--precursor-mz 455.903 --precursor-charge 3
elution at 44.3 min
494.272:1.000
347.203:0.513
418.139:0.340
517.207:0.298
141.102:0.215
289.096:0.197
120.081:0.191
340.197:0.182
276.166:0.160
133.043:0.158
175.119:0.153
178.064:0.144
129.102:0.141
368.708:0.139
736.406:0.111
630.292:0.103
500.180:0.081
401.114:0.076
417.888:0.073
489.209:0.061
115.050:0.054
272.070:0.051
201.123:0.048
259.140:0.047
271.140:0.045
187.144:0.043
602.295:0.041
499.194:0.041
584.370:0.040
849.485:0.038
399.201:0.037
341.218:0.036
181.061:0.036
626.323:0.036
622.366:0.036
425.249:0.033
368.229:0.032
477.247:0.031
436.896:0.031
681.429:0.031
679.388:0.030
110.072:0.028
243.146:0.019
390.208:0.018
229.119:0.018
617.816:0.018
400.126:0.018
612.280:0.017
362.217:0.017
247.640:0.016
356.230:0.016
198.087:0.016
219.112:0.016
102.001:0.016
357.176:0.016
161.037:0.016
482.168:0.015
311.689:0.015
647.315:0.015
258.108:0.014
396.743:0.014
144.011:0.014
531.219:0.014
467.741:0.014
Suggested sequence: C(cam)QEVLK(gg)FATR [0.99]
PTMs: carbamidomethylation on C1 and a diglycine remnant of ubiquitin on K6; Chemical formula: C58H96N18O18S; Theoretical neutral mass: 1364.6871 Da; Matched intensity: 72%; Species: Mus musculus; Precursor neutral mass: 1364.687 Da; Residues the ladder does not order: C1-Q2
Assigned peaks: 120.081 immonium F; 133.043 a1; 175.119 y1; 201.123 int(EV-CO); 219.112 int(FA); 229.119 int(EV); 247.640 y4²⁺; 258.108 int(QE); 259.140 y2-NH3; 272.070 b2-NH3; 276.166 y2; 289.096 b2; 347.203 y3; 356.230 int(LK(gg)); 357.176 int(QEV); 368.708 y5²⁺; 400.126 b3-H2O; 401.114 b3-NH3; 418.139 b3; 425.249 y6²⁺; 477.247 y4-NH3; 489.209 a4; 494.272 y4; 499.194 b4-H2O; 500.180 b4-NH3; 517.207 b4; 602.295 a5; 612.280 b5-H2O; 630.292 b5; 736.406 y5

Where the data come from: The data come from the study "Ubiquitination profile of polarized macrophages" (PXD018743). The sample material stems from Mus musculus. Sample conditions: material: macrophages; treatment: interleukin-4; extract: K-ε-GG ubiquitin remnant peptide enrichment. The enzyme used for digestion was trypsin. The measurements used Q Exactive as the mass spectrometer and HCD for fragmentation.